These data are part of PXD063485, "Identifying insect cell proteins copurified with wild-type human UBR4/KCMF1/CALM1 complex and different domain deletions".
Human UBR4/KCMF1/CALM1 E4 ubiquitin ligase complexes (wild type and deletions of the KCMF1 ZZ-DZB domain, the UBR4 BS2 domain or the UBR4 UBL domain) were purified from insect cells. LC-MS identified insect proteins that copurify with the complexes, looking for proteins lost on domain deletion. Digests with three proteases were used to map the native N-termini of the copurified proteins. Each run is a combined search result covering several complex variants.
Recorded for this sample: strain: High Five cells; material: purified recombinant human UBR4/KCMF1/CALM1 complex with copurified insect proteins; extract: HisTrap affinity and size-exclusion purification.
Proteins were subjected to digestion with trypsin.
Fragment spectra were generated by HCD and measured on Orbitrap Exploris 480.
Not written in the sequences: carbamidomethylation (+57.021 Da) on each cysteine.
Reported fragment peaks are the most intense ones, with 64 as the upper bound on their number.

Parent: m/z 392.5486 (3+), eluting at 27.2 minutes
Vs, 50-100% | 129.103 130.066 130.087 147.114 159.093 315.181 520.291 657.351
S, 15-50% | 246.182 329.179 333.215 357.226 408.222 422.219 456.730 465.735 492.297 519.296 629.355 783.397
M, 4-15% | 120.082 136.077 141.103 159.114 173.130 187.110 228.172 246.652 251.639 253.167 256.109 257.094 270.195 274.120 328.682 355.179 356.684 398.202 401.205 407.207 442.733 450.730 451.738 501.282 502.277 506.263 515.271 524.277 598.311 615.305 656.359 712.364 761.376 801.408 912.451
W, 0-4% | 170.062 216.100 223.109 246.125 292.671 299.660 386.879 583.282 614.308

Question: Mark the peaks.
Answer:
y(1)-H2O	129.103
y(1)-NH3	130.087
Imm-Y	136.077
y(1)	147.114
Imm-W	159.093
int SV-CO	159.114
int SV	187.110
y(2)-H2O	228.172
int WS-CO	246.125
y(2)	246.182
y(4)-NH3(2+)	251.639
b(2)-NH3	253.167
int WS-H2O	256.109
b(2)	270.195
int WS	274.120
y(5)(2+)	328.682
b(5)(2+)	329.179
y(3)	333.215
b(3)	357.226
parent-NH3(3+)	386.879
y(6)-H2O(2+)	401.205
int RSY	407.207
b(6)(2+)	422.219
b(7)-H2O(2+)	456.730
b(7)(2+)	465.735
a(4)	492.297
y(4)-H2O	501.282
b(4)-H2O	502.277
b(8)-H2O(2+)	506.263
b(8)(2+)	515.271
y(4)	519.296
b(4)	520.291
a(5)	629.355
y(5)	656.359
b(5)	657.351
y(6)-H2O	801.408
b(7)-H2O	912.451

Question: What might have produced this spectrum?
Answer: LRSYHWSVK (99%)

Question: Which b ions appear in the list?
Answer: b2, b3, b4, b5, b6, b7 and b8.